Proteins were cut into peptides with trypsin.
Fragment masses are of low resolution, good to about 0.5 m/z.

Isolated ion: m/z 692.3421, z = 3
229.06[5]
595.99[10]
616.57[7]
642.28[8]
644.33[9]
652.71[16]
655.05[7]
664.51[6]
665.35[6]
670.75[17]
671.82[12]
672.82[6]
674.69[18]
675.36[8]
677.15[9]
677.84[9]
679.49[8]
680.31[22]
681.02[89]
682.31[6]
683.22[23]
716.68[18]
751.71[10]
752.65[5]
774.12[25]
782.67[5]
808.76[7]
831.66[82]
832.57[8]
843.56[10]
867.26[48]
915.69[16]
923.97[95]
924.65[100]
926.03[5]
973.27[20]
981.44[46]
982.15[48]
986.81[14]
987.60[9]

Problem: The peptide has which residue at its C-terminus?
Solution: It is lysine (K).

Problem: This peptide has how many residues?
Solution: Residues: 17.

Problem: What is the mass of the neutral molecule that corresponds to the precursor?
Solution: Taking the proton mass 1.00728 off the m/z and then multiplying by 3 gives 2074.004 Da.

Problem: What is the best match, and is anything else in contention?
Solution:
1. IDNADDQLSQFYNYLKK (99%)

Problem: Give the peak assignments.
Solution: 229.06 (b(2)); 595.99 (y(9)^2); 616.57 (y(15)^3); 644.33 (b(6)); 652.71 (y(10)^2); 665.35 (y(5)); 716.68 (y(11)^2); 774.12 (y(12)^2); 831.66 (y(13)^2); 867.26 (y(14)^2); 923.97 (y(15)^2); 981.44 (y(16)^2)

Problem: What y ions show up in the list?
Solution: y5, y9, y10, y11, y12, y13, y14, y15 and y16.

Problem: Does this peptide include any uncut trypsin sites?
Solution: missed=1; after K16.

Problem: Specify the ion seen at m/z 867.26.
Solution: The peak at m/z 867.26 comes from y(14)^2, that is, the last 14 residues (ADDQLSQFYNYLKK), charge 2+.